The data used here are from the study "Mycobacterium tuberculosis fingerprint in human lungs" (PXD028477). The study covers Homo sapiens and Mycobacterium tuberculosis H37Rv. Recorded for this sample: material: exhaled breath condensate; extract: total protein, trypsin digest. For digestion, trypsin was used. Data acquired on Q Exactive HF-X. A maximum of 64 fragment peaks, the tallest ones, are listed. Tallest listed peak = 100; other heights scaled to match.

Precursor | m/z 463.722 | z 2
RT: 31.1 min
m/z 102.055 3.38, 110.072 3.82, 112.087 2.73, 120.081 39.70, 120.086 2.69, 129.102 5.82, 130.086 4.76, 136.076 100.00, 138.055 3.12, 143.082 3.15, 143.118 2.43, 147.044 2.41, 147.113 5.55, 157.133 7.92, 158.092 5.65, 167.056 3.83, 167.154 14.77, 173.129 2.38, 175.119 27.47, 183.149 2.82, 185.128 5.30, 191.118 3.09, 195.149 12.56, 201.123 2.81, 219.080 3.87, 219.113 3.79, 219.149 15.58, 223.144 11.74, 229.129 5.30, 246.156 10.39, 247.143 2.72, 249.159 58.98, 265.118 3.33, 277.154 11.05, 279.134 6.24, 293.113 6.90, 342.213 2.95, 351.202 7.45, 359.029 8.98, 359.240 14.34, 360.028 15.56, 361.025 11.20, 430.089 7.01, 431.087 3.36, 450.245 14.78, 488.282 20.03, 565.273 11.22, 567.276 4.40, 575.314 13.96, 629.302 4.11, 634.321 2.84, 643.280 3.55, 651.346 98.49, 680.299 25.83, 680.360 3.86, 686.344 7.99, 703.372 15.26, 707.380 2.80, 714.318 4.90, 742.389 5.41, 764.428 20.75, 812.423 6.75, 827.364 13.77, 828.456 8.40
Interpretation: VFDDAGFR
Probability correct: 99%
Mods: none
Explained intensity: 21%
Bonds covered: 5 of 7
Species: Mycobacterium tuberculosis
Order taken from the database: A5-F7
Ions assigned: 120.081 is imm F, 175.119 is y1, 680.299 is y6, 219.149 is a2, 450.245 is y4, 827.364 is y7, 565.273 is y5, 158.092 is y1-NH3, 112.087 is imm R-NH3, 247.143 is b2
Probably co-isolated: YLYEIAR [z=2] - 246.156 is y2, 277.154 is b2, 359.240 is y3, 488.282 is y4, 651.346 is y5, 764.428 is y6